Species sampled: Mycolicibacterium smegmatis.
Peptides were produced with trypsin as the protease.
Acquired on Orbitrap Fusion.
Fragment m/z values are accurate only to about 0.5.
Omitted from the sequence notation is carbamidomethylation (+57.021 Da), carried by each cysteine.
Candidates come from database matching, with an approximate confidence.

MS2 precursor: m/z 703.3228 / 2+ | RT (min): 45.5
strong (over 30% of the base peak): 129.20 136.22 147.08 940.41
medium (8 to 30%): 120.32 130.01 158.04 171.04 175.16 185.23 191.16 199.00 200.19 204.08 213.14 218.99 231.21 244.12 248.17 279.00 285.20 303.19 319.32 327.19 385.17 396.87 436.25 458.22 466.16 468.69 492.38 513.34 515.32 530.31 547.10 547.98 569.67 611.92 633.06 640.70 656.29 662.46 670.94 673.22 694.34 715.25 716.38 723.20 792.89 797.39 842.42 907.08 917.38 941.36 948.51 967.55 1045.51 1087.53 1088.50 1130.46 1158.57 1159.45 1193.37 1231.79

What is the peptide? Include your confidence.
{"GREDGFYDFATK": "very high, 99%"}

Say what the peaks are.
120.32	Imm-F
129.20	y1-H2O
136.22	Imm-Y
147.08	y1
231.21	y2-NH3
248.17	y2
319.32	y3
458.22	b4
466.16	y4
515.32	b5
662.46	b6
694.34	parent-H2O++
940.41	b8
941.36	b8 M+1
948.51	y8
1045.51	y9-H2O
1087.53	b9
1088.50	b9 M+1
1158.57	b10
1159.45	b10 M+1

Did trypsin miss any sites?
Number missed: 1, directly after R2.